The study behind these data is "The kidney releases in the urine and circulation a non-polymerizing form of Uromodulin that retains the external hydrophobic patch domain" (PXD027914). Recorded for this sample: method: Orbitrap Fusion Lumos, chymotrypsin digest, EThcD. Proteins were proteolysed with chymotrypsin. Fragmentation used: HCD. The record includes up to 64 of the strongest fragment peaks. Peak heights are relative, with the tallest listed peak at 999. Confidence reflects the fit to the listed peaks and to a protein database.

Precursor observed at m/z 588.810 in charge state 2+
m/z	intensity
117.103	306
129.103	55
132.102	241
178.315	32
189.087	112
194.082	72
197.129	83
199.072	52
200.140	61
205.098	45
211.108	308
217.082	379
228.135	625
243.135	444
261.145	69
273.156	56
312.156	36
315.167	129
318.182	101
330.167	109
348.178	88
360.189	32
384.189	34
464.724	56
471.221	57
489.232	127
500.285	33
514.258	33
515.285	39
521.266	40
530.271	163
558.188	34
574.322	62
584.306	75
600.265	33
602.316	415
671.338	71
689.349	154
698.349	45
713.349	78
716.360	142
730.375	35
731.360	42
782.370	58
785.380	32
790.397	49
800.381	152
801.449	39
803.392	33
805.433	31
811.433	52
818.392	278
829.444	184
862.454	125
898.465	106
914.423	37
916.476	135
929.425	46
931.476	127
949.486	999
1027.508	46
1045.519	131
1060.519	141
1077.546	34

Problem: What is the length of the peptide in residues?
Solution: A total of 11 residues.

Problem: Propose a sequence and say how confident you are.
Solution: VQSGKSEISEL
Confidence: 99%

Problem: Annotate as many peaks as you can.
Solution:
132.10 → y1
189.09 → int. SE-CO
199.07 → int. SE-H2O
200.14 → a2
211.11 → b2-NH3
217.08 → int. SE
228.14 → b2
243.14 → y2-H2O
261.15 → y2
273.16 → int. SGK
315.17 → b3
330.17 → y3-H2O
348.18 → y3
360.19 → int. SGKS
500.29 → b5
514.26 → b10-H2O++
530.27 → y10-H2O++
698.35 → b7-H2O
716.36 → b7
801.45 → a8
805.43 → y7
811.43 → b8-H2O
829.44 → b8
862.45 → y8
898.47 → b9-H2O
916.48 → b9
931.48 → y9-H2O
949.49 → y9
1027.51 → b10-H2O
1045.52 → b10
1060.52 → y10-NH3
1077.55 → y10